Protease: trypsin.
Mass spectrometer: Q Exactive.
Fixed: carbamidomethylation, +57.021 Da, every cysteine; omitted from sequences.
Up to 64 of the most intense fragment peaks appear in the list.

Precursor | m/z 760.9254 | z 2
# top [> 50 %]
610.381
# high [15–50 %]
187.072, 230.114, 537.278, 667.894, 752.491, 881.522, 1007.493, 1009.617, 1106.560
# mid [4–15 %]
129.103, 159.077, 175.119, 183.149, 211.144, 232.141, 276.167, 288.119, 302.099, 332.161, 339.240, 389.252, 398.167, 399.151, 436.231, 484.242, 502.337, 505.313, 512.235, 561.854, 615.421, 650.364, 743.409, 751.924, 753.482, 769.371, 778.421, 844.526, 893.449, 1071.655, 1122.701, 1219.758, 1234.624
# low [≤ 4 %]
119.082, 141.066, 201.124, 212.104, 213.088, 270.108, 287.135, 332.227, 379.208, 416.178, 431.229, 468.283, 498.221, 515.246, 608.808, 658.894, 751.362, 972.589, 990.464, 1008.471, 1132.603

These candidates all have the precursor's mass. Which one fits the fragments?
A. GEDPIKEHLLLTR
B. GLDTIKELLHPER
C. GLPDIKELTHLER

Choose A, GEDPIKEHLLLTR. Matched b and y ions: 19 for A, 3 for B and 1 for C.

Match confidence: 99%
Identified fragments: y1 +R at 175.12 | y2 +T at 276.17 | y3 +L at 389.25 | y4 +L at 502.34 | y5 +L at 615.42 | y7 +EH at 881.52 | y8 +K at 1009.62 | y8 2+ at 505.31 | y9 +I at 1122.70 | y9 2+ at 561.85 | y10 +P at 1219.76 | y10 2+ at 610.38 | y11 2+ +D at 667.89 | b2 +GE at 187.07 | b3 +D at 302.10 | b4 +P at 399.15 | b5 +I at 512.24 | b7 +KE at 769.37 | b10 +HLL at 1132.60 | y11-H2O 2+ at 658.89 | b7-H2O at 751.36 | a2 at 159.08 | a5 at 484.24 | parent-H2O 2+ at 751.92 | internal PI-CO at 183.15 | internal PI at 211.14 | internal DP at 213.09 | internal PIK at 339.24 | internal PIKE at 468.28
Probable co-eluting peptide: GETQVNDQLTGFGR (2+, m/z 761.37): y2 at 232.14 | b3 at 288.12 | y3 at 379.21 | b4 at 416.18 | y4 at 436.23 | b5 at 515.25 | y5 at 537.28 | y6 at 650.36 | y7 at 778.42 | y8 at 893.45 | y9 at 1007.49 | y10 at 1106.56 | y11 at 1234.62